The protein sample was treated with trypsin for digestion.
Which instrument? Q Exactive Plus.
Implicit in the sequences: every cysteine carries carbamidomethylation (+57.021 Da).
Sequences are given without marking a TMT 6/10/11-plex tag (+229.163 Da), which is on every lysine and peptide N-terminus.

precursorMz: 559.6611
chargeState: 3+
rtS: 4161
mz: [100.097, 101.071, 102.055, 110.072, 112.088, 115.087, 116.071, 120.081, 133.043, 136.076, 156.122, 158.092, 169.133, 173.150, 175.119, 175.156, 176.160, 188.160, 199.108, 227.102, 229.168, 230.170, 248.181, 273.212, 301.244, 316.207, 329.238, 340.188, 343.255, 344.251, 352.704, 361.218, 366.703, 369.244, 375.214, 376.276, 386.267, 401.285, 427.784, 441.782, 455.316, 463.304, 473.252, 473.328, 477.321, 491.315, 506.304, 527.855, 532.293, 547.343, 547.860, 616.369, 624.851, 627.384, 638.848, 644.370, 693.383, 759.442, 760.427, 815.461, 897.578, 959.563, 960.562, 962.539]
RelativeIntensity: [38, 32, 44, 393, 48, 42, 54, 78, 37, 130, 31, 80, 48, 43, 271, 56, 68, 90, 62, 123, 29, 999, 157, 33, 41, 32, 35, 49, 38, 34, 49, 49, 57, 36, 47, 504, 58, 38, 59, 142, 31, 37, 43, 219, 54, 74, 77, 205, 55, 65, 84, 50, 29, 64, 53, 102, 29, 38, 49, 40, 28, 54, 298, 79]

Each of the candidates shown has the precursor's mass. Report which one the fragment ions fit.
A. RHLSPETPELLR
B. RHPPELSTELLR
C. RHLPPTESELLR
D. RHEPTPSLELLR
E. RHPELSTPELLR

E, RHPELSTPELLR. b and y ion matches: 5 for A, 5 for B, 4 for C, 5 for D and 7 for E.

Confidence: 99%
Interpreted peaks: 102.055 E immonium | 110.072 H immonium | 112.088 R-NH3 immonium | 158.092 y1-NH3 | 175.119 y1 | 230.170 cleaved tag | 366.703 b4-NH3++ | 375.214 b4++ | 386.267 b1 | 401.285 y3 | 506.304 b2-NH3 | 627.384 y5 | 638.848 b9++ | 815.461 y7